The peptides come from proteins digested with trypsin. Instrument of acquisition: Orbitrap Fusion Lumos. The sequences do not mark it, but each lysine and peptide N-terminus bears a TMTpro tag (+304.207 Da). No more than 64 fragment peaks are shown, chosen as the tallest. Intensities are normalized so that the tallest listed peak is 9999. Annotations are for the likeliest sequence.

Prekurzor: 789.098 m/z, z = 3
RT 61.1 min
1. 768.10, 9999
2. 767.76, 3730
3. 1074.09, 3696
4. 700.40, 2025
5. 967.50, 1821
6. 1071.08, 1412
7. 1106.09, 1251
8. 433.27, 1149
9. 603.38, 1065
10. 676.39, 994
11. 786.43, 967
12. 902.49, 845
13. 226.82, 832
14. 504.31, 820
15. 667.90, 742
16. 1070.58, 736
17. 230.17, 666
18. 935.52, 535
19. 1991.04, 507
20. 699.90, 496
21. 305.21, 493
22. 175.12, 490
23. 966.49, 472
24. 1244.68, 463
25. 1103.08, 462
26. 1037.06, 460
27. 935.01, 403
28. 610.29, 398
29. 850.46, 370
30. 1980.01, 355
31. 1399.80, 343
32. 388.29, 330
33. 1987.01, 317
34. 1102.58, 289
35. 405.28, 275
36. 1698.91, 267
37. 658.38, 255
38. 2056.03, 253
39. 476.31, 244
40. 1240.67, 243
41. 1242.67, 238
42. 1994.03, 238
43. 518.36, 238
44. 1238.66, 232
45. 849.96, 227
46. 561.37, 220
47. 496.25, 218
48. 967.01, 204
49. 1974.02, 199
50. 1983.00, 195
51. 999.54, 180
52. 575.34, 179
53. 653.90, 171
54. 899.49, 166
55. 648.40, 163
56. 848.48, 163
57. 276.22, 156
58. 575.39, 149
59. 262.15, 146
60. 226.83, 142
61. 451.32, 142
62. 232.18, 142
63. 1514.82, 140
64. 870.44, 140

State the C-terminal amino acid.
Arginine, R.

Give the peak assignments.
{"175.12": "y1", "262.15": "y2", "305.21": "whole tag", "405.28": "a1", "433.27": "b1", "476.31": "a2", "496.25": "y4", "504.31": "b2", "603.38": "b3", "610.29": "y5", "699.90": "b7++", "700.40": "y9++", "767.76": "prec-CH4SO+++", "768.10": "prec-CH4SO+++ iso1", "870.44": "y7", "902.49": "b6-CH4SO", "935.01": "y14-CH4SO++", "935.52": "b11++", "966.49": "b6", "967.01": "y14++", "967.50": "y8", "1399.80": "y9", "1514.82": "y10", "1698.91": "y12-CH4SO"}

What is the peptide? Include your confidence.
1. QAVTM(+15.99)DKPFLNAYSR | 0.99

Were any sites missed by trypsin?
None were missed.